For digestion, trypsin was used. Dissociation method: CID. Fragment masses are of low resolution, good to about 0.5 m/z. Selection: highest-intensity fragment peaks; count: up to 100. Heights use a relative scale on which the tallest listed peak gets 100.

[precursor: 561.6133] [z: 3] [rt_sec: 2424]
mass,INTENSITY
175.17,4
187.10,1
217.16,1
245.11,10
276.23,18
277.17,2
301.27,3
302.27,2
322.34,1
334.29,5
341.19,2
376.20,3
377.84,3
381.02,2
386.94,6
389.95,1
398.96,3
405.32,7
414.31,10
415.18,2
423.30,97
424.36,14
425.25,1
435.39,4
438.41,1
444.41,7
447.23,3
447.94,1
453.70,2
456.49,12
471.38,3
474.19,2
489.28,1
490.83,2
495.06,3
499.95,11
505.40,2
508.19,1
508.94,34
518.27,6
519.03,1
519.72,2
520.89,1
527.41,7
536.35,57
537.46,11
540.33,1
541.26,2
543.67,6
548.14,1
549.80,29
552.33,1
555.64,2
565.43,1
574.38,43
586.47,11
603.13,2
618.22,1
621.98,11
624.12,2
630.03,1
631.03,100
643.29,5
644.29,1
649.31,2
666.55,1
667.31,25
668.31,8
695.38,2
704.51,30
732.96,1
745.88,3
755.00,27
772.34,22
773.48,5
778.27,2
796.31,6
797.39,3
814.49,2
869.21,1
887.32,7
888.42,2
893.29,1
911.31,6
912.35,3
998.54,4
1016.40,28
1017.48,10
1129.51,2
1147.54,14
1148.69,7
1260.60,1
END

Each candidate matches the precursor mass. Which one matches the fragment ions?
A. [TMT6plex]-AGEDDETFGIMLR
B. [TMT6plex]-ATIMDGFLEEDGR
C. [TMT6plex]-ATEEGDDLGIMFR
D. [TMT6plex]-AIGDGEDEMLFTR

D fits best. Compare the matched b and y ions: 3 for A, 3 for B, 4 for C and 21 for D.

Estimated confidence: very strong
Assignments:
y1 175.17
y2 276.23
b1 301.27
y5²⁺ 334.29
b6-H2O²⁺ 377.84
b6²⁺ 386.94
y6²⁺ 398.96
y3-H2O 405.32
b2 414.31
b2 isotope 415.18
y3 423.30
y3 isotope 424.36
b7-H2O²⁺ 435.39
b7²⁺ 444.41
y7²⁺ 456.49
b3 471.38
b8-H2O²⁺ 499.95
b8²⁺ 508.94
y4-H2O 518.27
y4 536.35
y4 isotope 537.46
b9²⁺ 574.38
b4 586.47
b10-H2O²⁺ 621.98
b10²⁺ 631.03
b5 643.29
b5 isotope 644.29
y5 667.31
y5 isotope 668.31
b11²⁺ 704.51
b12-H2O²⁺ 745.88
b12²⁺ 755.00
b6 772.34
b6 isotope 773.48
y6 796.31
y6 isotope 797.39
b7 887.32
b7 isotope 888.42
y7 911.31
y7 isotope 912.35
b8-H2O 998.54
b8 1016.40
b8 isotope 1017.48
b9 1147.54
b9 isotope 1148.69